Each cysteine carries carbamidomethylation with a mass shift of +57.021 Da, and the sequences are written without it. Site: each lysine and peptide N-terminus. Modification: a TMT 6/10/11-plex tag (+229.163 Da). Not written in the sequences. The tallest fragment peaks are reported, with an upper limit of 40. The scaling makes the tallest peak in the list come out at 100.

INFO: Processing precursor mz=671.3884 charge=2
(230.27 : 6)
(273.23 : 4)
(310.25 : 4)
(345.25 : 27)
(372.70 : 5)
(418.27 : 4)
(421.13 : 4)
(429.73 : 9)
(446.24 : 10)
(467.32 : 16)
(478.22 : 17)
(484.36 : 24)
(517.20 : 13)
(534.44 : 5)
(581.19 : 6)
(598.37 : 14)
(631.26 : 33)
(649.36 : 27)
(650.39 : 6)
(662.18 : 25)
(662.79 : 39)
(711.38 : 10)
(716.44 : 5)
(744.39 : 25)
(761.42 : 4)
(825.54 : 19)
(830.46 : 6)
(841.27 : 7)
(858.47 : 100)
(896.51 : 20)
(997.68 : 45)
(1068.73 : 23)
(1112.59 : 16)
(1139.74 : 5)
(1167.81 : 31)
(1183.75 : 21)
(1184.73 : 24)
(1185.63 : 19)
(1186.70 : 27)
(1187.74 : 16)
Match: DTANLNPLVR
Confidence in the match: 0.99
PTMs: only the fixed ones
Calculated mass: 1340.7615 Da
Precursor mass error: +0.6 ppm
Share of listed intensity explained: 65%
Backbone bonds with an ion: 8 of 9
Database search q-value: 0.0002
Taxon: Paratrimastix pyriformis
Precursor neutral mass: 1340.762 Da
Residues the ladder does not order: P7-L8
What each peak is:
b1 345.25
a2 418.27
b2 446.24
y4-NH3 467.32
y4 484.36
b3 517.20
y5 598.37
b4 631.26
precursor-H2O 2+ 662.79
y6 711.38
a5 716.44
b5 744.39
y7 825.54
a6 830.46
b6 858.47
y8 896.51
y9 997.68
b8 1068.73
a9 1139.74
b9 1167.81

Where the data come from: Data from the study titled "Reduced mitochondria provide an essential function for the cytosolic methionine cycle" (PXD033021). The sample was prepared from Paratrimastix pyriformis. The protein sample was treated with trypsin for digestion. Instrument: Orbitrap Fusion (fragmentation by CID). Expect fragment mass errors of up to 0.5 m/z.